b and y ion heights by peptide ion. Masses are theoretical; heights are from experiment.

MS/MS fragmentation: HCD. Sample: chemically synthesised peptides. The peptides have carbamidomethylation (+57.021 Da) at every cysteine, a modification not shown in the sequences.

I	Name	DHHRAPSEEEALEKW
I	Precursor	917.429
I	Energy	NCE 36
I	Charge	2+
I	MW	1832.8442
| Product m/z | relative abundance | assignment |
| --- | --- | --- |
| 205.097 | 40 | y1 |
| 253.093 | 420 | b2 |
| 333.192 | 559 | y2 |
| 390.152 | 100 | b3 |
| 462.235 | 100 | y3 |
| 465.712 | 90 | b8^2 |
| 530.234 | 290 | b9^2 |
| 546.253 | 200 | b4 |
| 575.319 | 20 | y4 |
| 594.755 | 999 | b10^2 |
| 617.290 | 160 | b5 |
| 630.274 | 819 | b11^2 |
| 646.356 | 30 | y5 |
| 686.816 | 110 | b12^2 |
| 751.337 | 100 | b13^2 |
| 791.386 | 40 | y13^2 |
| 815.384 | 70 | b14^2 |
| 859.916 | 50 | y14^2 |
| 930.418 | 120 | b8 |
| 1059.460 | 120 | b9 |
| 1120.516 | 20 | y9 |
| 1188.503 | 190 | b10 |
| 1259.540 | 160 | b11 |
| 1372.624 | 90 | b12 |
| 1501.667 | 60 | b13 |
$$$$

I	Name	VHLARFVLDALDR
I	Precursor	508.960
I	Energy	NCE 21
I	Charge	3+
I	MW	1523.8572
| Product m/z | relative abundance | assignment |
| --- | --- | --- |
| 175.119 | 40 | y1 |
| 237.135 | 320 | b2 |
| 350.219 | 60 | b3 |
| 351.693 | 20 | y6^2 |
| 362.716 | 10 | b6^2 |
| 403.230 | 20 | y3 |
| 412.250 | 110 | b7^2 |
| 468.793 | 90 | b8^2 |
| 474.267 | 60 | y4 |
| 526.306 | 70 | b9^2 |
| 552.812 | 20 | y9^2 |
| 561.825 | 30 | b10^2 |
| 588.330 | 180 | y10^2 |
| 589.294 | 70 | y5 |
| 644.872 | 999 | y11^2 |
| 675.880 | 40 | b12^2 |
| 702.378 | 60 | y6 |
| 713.402 | 40 | y12^2 |
| 823.494 | 20 | b7 |
$$$$

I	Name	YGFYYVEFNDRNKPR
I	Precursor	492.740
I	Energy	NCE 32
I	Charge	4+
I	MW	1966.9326
| Product m/z | relative abundance | assignment |
| --- | --- | --- |
| 175.119 | 30 | y1 |
| 221.092 | 60 | b2 |
| 272.172 | 50 | y2 |
| 335.709 | 130 | y5^2 |
| 349.521 | 10 | y8^3 |
| 368.160 | 210 | b3 |
| 393.222 | 20 | y6^2 |
| 400.267 | 20 | y3 |
| 450.244 | 100 | y7^2 |
| 514.310 | 20 | y4 |
| 523.778 | 490 | y8^2 |
| 531.224 | 110 | b4 |
| 588.299 | 999 | y9^2 |
| 602.297 | 10 | y14^3 |
| 637.834 | 430 | y10^2 |
| 694.287 | 70 | b5 |
| 719.365 | 230 | y11^2 |
| 800.897 | 120 | y12^2 |
$$$$

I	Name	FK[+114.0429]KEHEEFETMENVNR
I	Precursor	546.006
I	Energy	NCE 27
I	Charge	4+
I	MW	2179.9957
| Product m/z | relative abundance | assignment |
| --- | --- | --- |
| 175.119 | 90 | y1 |
| 289.162 | 250 | y2 |
| 316.162 | 20 | y5^2 |
| 381.682 | 40 | y6^2 |
| 388.230 | 240 | y3 |
| 390.214 | 40 | b2 |
| 440.207 | 30 | b9^3 |
| 473.889 | 30 | b10^3 |
| 502.273 | 649 | y4 |
| 521.751 | 70 | b7^2 |
| 595.285 | 160 | b8^2 |
| 631.316 | 589 | y5 |
| 659.807 | 480 | b9^2 |
| 710.331 | 999 | b10^2 |
| 762.356 | 140 | y6 |
| 767.833 | 50 | y12^2 |
| 775.851 | 300 | b11^2 |
| 840.372 | 170 | b12^2 |
| 863.404 | 60 | y7 |
| 897.394 | 90 | b13^2 |
$$$$

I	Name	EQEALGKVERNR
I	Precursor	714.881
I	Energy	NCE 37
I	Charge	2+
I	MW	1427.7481
| Product m/z | relative abundance | assignment |
| --- | --- | --- |
| 175.119 | 640 | y1 |
| 258.108 | 609 | b2 |
| 289.162 | 437 | y2 |
| 387.151 | 437 | b3 |
| 428.232 | 312 | b8^2 |
| 429.749 | 234 | y7^2 |
| 445.263 | 359 | y3 |
| 458.188 | 234 | b4 |
| 486.291 | 234 | y8^2 |
| 521.809 | 999 | y9^2 |
| 574.306 | 94 | y4 |
| 586.331 | 328 | y10^2 |
| 650.360 | 952 | y11^2 |
| 673.374 | 187 | y5 |
| 858.490 | 468 | y7 |
| 971.574 | 172 | y8 |
| 984.500 | 94 | b9 |
| 1042.612 | 172 | y9 |
| 1171.654 | 156 | y10 |
| 1254.644 | 297 | b11 |
$$$$

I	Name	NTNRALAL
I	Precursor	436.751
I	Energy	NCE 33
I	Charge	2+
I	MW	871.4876
| Product m/z | relative abundance | assignment |
| --- | --- | --- |
| 132.102 | 999 | y1 |
| 203.139 | 549 | y2 |
| 216.098 | 110 | b2 |
| 243.625 | 100 | b4^2 |
| 279.143 | 110 | b5^2 |
| 335.685 | 20 | b6^2 |
| 371.204 | 20 | b7^2 |
| 379.730 | 20 | y7^2 |
| 486.242 | 260 | b4 |
| 543.361 | 70 | y5 |
| 557.279 | 619 | b5 |
| 657.404 | 589 | y6 |
| 670.363 | 749 | b6 |
| 741.400 | 539 | b7 |
| 758.452 | 200 | y7 |
$$$$

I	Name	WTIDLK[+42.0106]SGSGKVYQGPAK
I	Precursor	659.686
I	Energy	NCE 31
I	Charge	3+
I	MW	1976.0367
| Product m/z | relative abundance | assignment |
| --- | --- | --- |
| 147.113 | 150 | y1 |
| 218.150 | 20 | y2 |
| 288.134 | 290 | b2 |
| 315.203 | 110 | y3 |
| 372.224 | 330 | y4 |
| 474.269 | 30 | y9^2 |
| 500.283 | 100 | y5 |
| 517.785 | 30 | y10^2 |
| 546.296 | 100 | y11^2 |
| 589.812 | 410 | y12^2 |
| 629.329 | 110 | b5 |
| 663.346 | 290 | y6 |
| 674.865 | 619 | y13^2 |
| 731.407 | 500 | y14^2 |
| 762.414 | 230 | y7 |
| 788.920 | 899 | y15^2 |
| 845.462 | 999 | y16^2 |
| 895.986 | 529 | y17^2 |
| 947.531 | 160 | y9 |
| 1034.563 | 110 | y10 |
| 1091.584 | 320 | y11 |
| 1178.616 | 579 | y12 |
| 1348.722 | 110 | y13 |
$$$$

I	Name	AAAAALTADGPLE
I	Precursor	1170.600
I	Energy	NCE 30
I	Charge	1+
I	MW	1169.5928
| Product m/z | relative abundance | assignment |
| --- | --- | --- |
| 143.081 | 50 | b2 |
| 214.119 | 330 | b3 |
| 261.145 | 40 | y2 |
| 285.156 | 689 | b4 |
| 356.193 | 999 | b5 |
| 358.197 | 420 | y3 |
| 415.219 | 350 | y4 |
| 469.277 | 450 | b6 |
| 530.246 | 160 | y5 |
| 570.325 | 300 | b7 |
| 601.283 | 150 | y6 |
| 641.362 | 80 | b8 |
| 702.330 | 170 | y7 |
| 756.389 | 80 | b9 |
| 813.410 | 80 | b10 |
| 815.415 | 60 | y8 |
| 886.452 | 10 | y9 |
| 910.463 | 30 | b11 |
| 1023.547 | 20 | b12 |
$$$$

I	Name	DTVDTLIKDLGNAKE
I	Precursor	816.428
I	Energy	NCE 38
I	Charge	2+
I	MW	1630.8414
| Product m/z | relative abundance | assignment |
| --- | --- | --- |
| 148.060 | 30 | y1 |
| 217.082 | 999 | b2 |
| 276.155 | 529 | y2 |
| 316.150 | 380 | b3 |
| 347.193 | 140 | y3 |
| 431.177 | 190 | b4 |
| 437.735 | 20 | y8^2 |
| 461.235 | 80 | y4 |
| 494.277 | 40 | y9^2 |
| 518.257 | 170 | y5 |
| 532.225 | 310 | b5 |
| 601.343 | 20 | y11^2 |
| 631.341 | 210 | y6 |
| 645.309 | 110 | b6 |
| 658.856 | 20 | y12^2 |
| 708.391 | 10 | y13^2 |
| 746.368 | 170 | y7 |
| 758.393 | 30 | b7 |
| 874.463 | 260 | y8 |
| 987.547 | 180 | y9 |
| 1001.515 | 80 | b9 |
| 1100.631 | 70 | y10 |
| 1114.599 | 20 | b10 |
| 1201.679 | 60 | y11 |
| 1285.663 | 10 | b12 |
| 1316.706 | 90 | y12 |
| 1415.774 | 20 | y13 |
$$$$

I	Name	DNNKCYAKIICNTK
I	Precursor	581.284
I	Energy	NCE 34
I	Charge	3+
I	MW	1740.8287
| Product m/z | relative abundance | assignment |
| --- | --- | --- |
| 147.113 | 636 | y1 |
| 230.077 | 488 | b2 |
| 248.160 | 307 | y2 |
| 316.626 | 23 | b5^2 |
| 318.163 | 34 | y5^2 |
| 344.120 | 91 | b3 |
| 362.203 | 307 | y3 |
| 374.705 | 57 | y6^2 |
| 398.158 | 11 | b6^2 |
| 438.752 | 193 | y7^2 |
| 472.215 | 102 | b4 |
| 474.271 | 68 | y8^2 |
| 497.724 | 34 | b8^2 |
| 522.234 | 829 | y4 |
| 554.266 | 170 | b9^2 |
| 555.802 | 102 | y9^2 |
| 610.808 | 45 | b10^2 |
| 632.246 | 227 | b5 |
| 635.318 | 999 | y5 |
| 635.818 | 318 | y10^2 |
| 699.865 | 193 | y11^2 |
| 748.402 | 749 | y6 |
| 756.887 | 170 | y12^2 |
| 795.309 | 102 | b6 |
| 866.346 | 159 | b7 |
| 876.497 | 170 | y7 |
| 947.534 | 91 | y8 |
| 994.441 | 57 | b8 |
| 1107.525 | 11 | b9 |
| 1110.598 | 34 | y9 |
$$$$

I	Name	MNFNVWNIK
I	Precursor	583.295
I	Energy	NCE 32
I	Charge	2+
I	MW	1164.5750
| Product m/z | relative abundance | assignment |
| --- | --- | --- |
| 147.113 | 260 | y1 |
| 246.091 | 979 | b2 |
| 260.197 | 220 | y2 |
| 374.240 | 420 | y3 |
| 393.159 | 170 | b3 |
| 507.202 | 60 | b4 |
| 560.319 | 929 | y4 |
| 606.270 | 90 | b5 |
| 659.388 | 490 | y5 |
| 773.430 | 709 | y6 |
| 920.499 | 999 | y7 |
| 1034.542 | 430 | y8 |
$$$$

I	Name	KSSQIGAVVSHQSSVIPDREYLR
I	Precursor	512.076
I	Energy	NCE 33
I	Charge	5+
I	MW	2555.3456
| Product m/z | relative abundance | assignment |
| --- | --- | --- |
| 175.119 | 430 | y1 |
| 216.134 | 60 | b2 |
| 288.203 | 40 | y2 |
| 301.169 | 100 | b6^2 |
| 336.687 | 50 | b7^2 |
| 368.709 | 190 | y5^2 |
| 426.222 | 50 | y6^2 |
| 431.225 | 849 | b4 |
| 451.266 | 30 | y3 |
| 466.244 | 70 | b14^3 |
| 474.749 | 400 | y7^2 |
| 531.291 | 150 | y8^2 |
| 533.946 | 519 | y13^3 |
| 544.309 | 120 | b5 |
| 562.957 | 629 | y14^3 |
| 580.309 | 50 | y4 |
| 580.825 | 100 | y9^2 |
| 595.980 | 719 | y15^3 |
| 601.330 | 240 | b6 |
| 624.341 | 220 | y10^2 |
| 629.002 | 480 | y16^3 |
| 652.681 | 280 | y17^3 |
| 655.347 | 100 | b13^2 |
| 667.857 | 759 | y11^2 |
| 671.689 | 470 | y18^3 |
| 672.367 | 599 | b7 |
| 731.886 | 939 | y12^2 |
| 736.410 | 70 | y5 |
| 800.416 | 390 | y13^2 |
| 843.932 | 999 | y14^2 |
| 893.466 | 430 | y15^2 |
| 943.000 | 50 | y16^2 |
$$$$

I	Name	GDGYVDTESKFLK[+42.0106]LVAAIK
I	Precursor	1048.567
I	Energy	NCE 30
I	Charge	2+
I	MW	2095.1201
| Product m/z | relative abundance | assignment |
| --- | --- | --- |
| 147.113 | 679 | y1 |
| 260.197 | 699 | y2 |
| 331.234 | 669 | y3 |
| 393.140 | 689 | b4 |
| 402.271 | 999 | y4 |
| 492.209 | 390 | b5 |
| 501.340 | 509 | y5 |
| 607.236 | 170 | b6 |
| 614.424 | 400 | y6 |
| 708.284 | 140 | b7 |
| 741.859 | 200 | b13^2 |
| 745.453 | 190 | y13^2 |
| 784.529 | 170 | y7 |
| 798.401 | 500 | b14^2 |
| 802.967 | 230 | y14^2 |
| 847.935 | 180 | b15^2 |
| 852.501 | 230 | y15^2 |
| 897.613 | 220 | y8 |
| 962.543 | 639 | y17^2 |
| 1044.682 | 769 | y9 |
| 1259.809 | 639 | y11 |
| 1312.606 | 160 | b12 |
| 1388.851 | 210 | y12 |
| 1489.899 | 180 | y13 |
| 1604.926 | 400 | y14 |
$$$$